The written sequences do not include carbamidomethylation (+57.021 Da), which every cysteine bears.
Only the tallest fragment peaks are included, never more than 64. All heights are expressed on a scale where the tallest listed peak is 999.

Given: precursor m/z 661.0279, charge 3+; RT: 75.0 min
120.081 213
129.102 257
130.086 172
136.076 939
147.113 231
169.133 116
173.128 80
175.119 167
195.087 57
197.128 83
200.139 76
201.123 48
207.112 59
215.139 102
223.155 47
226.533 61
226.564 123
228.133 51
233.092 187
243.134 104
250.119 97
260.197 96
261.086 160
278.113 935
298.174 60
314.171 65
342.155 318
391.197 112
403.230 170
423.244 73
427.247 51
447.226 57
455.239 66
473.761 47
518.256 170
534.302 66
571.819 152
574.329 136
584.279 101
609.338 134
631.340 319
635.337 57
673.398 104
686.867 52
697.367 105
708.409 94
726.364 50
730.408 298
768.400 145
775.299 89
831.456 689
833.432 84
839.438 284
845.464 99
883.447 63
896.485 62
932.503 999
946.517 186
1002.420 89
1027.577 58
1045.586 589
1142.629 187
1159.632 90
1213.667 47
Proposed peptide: FGHIELAAPVTHVWYLK [confident]
PTMs: none
Elemental formula: C97H141N23O22
Intensity explained: 44%
Bonds covered: 13 of 16
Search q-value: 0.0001
Order taken from the database: F1-H3, W14-Y15
Peak identities: 147.11 [y1] | 260.20 [y2] | 609.34 [y4] | 708.41 [y5] | 845.46 [y6] | 423.24 [y6 2+] | 946.52 [y7] | 473.76 [y7 2+] | 1045.59 [y8] | 1142.63 [y9] | 571.82 [y9 2+] | 1213.67 [y10] | 342.16 [b3] | 455.24 [b4] | 584.28 [b5] | 697.37 [b6] | 768.40 [b7] | 839.44 [b8] | 686.87 [b13 2+] | 129.10 [y1-H2O] | 130.09 [y1-NH3] | 1027.58 [y8-H2O] | 427.25 [a4] | 298.17 [internal-PVT] | 314.17 [internal-ELA] | 534.30 [internal-PVTHV] | 120.08 [F immonium] | 136.08 [Y immonium]
Likely co-fragmented peptide: YNLTTVLDVER (2+), giving 175.12 [y1] | 278.11 [b2] | 391.20 [b3] | 403.23 [y3] | 518.26 [y4] | 631.34 [y5] | 730.41 [y6] | 831.46 [y7] | 932.50 [y8] | 1159.63 [y10]

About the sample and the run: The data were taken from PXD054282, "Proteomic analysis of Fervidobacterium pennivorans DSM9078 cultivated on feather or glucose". The biological material was derived from Fervidobacterium pennivorans DSM 9078. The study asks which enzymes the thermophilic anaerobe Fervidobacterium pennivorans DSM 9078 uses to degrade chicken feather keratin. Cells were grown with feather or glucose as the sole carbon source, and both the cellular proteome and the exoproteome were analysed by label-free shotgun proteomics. Experimental condition: strain: DSM 9078; genome: CP003260. The protease used was trypsin. Acquisition was done on Orbitrap Exploris 480.